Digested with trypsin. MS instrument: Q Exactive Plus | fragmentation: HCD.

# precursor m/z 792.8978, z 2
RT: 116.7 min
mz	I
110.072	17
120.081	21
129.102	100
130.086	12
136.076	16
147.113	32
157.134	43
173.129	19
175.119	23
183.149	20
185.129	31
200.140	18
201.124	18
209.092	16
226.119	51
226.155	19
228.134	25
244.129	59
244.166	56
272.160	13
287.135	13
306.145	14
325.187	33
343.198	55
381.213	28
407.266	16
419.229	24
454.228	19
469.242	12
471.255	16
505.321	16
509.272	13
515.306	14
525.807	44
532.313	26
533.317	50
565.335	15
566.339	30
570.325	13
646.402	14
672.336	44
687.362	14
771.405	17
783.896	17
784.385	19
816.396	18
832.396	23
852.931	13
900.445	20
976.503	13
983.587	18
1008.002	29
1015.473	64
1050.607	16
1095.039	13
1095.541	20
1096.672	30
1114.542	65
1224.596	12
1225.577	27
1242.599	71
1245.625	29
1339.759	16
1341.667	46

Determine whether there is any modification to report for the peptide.
No, none to report.

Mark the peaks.
- y(1), 147.113
- y(3), 381.213
- y(4), 509.272
- y(5), 672.336
- y(6), 771.405
- y(7), 900.445
- y(8), 1015.473
- y(9), 1114.542
- y(10), 1242.599
- y(11), 1341.667
- b(2), 244.129
- b(3), 343.198
- b(4), 471.255
- b(5), 570.325
- y(1)-H2O, 129.102
- y(1)-NH3, 130.086
- y(10)-H2O, 1224.596
- y(10)-NH3, 1225.577
- b(2)-H2O, 226.119
- b(3)-H2O, 325.187
- b(4)-NH3, 454.228
- prec-H2O^2, 783.896
- prec-NH3^2, 784.385
- VQ-CO internal, 200.140
- VQ internal, 228.134
- Imm-F, 120.081
- Imm-Y, 136.076

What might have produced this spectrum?
DKVQVDEVYQSFK (0.99)